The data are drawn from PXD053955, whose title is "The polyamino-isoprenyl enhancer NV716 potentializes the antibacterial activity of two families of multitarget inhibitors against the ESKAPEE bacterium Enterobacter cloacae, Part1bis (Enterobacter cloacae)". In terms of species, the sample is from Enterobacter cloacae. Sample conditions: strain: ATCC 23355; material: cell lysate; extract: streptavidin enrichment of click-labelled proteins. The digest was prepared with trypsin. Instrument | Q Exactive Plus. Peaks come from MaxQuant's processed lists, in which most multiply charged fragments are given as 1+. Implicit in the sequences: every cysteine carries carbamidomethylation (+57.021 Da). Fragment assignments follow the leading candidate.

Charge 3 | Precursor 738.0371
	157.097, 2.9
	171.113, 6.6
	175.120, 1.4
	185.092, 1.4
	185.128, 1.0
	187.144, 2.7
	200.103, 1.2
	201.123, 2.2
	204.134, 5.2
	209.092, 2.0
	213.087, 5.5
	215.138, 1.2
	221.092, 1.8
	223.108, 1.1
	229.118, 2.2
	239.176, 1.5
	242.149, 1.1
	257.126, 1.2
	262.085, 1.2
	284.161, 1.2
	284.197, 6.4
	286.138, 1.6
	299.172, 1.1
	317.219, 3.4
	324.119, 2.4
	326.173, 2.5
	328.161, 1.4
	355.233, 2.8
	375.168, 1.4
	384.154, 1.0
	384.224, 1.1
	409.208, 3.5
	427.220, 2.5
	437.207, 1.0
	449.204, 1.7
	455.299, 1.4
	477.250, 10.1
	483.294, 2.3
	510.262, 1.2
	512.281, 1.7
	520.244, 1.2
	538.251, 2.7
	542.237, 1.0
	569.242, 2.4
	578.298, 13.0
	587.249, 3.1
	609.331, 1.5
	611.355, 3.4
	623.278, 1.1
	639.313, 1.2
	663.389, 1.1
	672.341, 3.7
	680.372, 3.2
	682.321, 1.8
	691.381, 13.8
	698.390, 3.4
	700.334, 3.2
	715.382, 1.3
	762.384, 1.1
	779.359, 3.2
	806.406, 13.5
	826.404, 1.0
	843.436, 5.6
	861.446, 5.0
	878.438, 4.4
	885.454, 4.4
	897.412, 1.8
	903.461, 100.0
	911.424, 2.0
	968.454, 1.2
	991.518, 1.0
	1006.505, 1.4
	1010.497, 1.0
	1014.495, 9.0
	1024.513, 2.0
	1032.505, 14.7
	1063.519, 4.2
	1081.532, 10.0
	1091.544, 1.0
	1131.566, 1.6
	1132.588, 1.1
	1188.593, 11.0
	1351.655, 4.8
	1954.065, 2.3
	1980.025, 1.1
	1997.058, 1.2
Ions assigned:
- 157.097: int(GV)
- 171.113: b2+
- 185.092: int(PD-CO)
- 185.128: int(AL)
- 187.144: int(LT-CO)
- 200.103: int(AQ)
- 201.123: int(VE-CO)
- 204.134: y2+
- 213.087: int(PD)
- 215.138: int(LT)
- 221.092: int(YG)
- 229.118: int(VE)
- 242.149: int(LAG)
- 257.126: int(GAQ)
- 262.085: int(TC)
- 284.197: b3+
- 286.138: int(GVE)
- 317.219: y3+
- 326.173: int(VEP)
- 328.161: int(AGAQ)
- 355.233: b4+
- 375.168: int(LTC)
- 384.154: int(YYG)
- 427.220: int(PDLT)
- 449.204: int(YGVE)
- 455.299: a6+
- 477.250: y4+
- 483.294: b6+
- 578.298: y5+
- 587.249: int(PDLTC)
- 611.355: b7+
- 680.372: b8-H2O+
- 691.381: y6+
- 698.390: b8+
- 700.334: int(PDLTCL)
- 806.406: y7+
- 843.436: b9-H2O+
- 861.446: b9+
- 885.454: y8-H2O+
- 903.461: y8+
- 1006.505: b10-H2O+
- 1014.495: y9-H2O+
- 1024.513: b10+
- 1032.505: y9+
- 1063.519: b11-H2O+
- 1081.532: b11+
- 1131.566: y10+
- 1188.593: y11+
- 1351.655: y12+
Putative peptide: VALAGAQSYYGVEPDLTCLGK
Probability correct: 0.99
Chemical formula: C98H154N24O32S | Precursor mass error: +0.6 ppm | Share of listed intensity explained: 83% | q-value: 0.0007 | Source protein: Glutamate-1-semialdehyde 2,1-aminomutase (hemL, A0AAW6S8Y5) | Residues: 245-265 | Taxon: Enterobacter cloacae | Observed mass: 2211.089 Da | Order not shown by the fragments: V1-A2, G5-A6, G20-K21